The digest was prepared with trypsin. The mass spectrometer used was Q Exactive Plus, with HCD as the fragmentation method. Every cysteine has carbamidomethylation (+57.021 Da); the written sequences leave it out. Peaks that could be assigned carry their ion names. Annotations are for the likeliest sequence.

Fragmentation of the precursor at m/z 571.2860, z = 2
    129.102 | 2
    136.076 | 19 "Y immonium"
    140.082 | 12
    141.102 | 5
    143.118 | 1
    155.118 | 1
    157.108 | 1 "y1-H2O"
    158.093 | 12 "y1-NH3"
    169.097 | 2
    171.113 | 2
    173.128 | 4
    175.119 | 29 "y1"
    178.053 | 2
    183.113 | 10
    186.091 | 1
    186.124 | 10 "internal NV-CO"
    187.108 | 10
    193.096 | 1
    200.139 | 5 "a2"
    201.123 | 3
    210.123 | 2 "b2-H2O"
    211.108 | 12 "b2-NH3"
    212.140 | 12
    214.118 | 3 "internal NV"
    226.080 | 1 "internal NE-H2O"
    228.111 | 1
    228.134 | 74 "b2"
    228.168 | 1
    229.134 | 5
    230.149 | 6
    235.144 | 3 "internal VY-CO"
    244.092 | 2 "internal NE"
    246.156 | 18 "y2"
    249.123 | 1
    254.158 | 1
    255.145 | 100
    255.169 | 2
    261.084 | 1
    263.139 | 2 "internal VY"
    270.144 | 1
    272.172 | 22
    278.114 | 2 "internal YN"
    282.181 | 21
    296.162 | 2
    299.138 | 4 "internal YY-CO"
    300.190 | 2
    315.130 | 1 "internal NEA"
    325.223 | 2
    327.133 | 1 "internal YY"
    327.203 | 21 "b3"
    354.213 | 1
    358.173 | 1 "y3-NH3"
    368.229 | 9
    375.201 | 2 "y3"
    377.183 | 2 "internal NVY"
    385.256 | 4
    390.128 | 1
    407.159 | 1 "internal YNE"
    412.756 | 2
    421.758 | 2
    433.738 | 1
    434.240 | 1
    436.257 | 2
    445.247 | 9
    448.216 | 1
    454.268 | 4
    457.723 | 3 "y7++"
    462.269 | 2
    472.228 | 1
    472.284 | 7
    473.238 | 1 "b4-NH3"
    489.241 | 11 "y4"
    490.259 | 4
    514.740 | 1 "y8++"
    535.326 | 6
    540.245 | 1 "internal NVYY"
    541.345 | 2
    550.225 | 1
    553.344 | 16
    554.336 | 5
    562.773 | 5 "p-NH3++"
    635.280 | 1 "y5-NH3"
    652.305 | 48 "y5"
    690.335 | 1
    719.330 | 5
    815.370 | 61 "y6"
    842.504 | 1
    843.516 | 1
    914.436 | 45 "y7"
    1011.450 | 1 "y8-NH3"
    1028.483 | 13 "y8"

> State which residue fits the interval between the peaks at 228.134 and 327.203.
Between the peaks lies a gap of 99.069, matching valine (V), for which the residue mass is 99.068.

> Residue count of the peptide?
9 residues in total.

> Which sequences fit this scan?
INVYYNEAR
Estimated confidence: very high, 99%